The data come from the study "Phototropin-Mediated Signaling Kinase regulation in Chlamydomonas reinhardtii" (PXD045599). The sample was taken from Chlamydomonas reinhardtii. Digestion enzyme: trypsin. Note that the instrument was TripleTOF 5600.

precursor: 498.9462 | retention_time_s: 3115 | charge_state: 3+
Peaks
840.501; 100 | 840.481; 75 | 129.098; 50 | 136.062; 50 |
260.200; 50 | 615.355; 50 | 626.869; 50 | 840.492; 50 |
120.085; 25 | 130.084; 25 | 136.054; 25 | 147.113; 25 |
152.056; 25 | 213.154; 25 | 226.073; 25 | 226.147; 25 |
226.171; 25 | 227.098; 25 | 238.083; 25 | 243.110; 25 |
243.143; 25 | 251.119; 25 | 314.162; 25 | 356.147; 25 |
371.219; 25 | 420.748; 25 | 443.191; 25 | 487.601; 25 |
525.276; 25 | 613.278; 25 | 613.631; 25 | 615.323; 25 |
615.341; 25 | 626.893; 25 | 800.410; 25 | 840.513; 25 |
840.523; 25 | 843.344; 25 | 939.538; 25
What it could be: {"NQAEIVPKPEEIK": "99%"}
Chemical formula: C66H111N17O22; Calculated monoisotopic mass: 1493.8090 Da; Backbone bonds with an ion: 7 of 12; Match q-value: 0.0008; Protein: 40S ribosomal protein S8 (CHLRE_06g272800v5, A8HVQ1); Protein positions: 126-138; Organism: Chlamydomonas reinhardtii; Observed mass: 1493.817 Da
Fragment annotation:
  147.113 y1
  260.200 y2
  615.341 y5
  840.481 y7
  420.748 y7 2+
  939.538 y8
  626.869 y11 2+
  243.110 b2
  443.191 b4
  130.084 y1-NH3
  356.147 internal PEE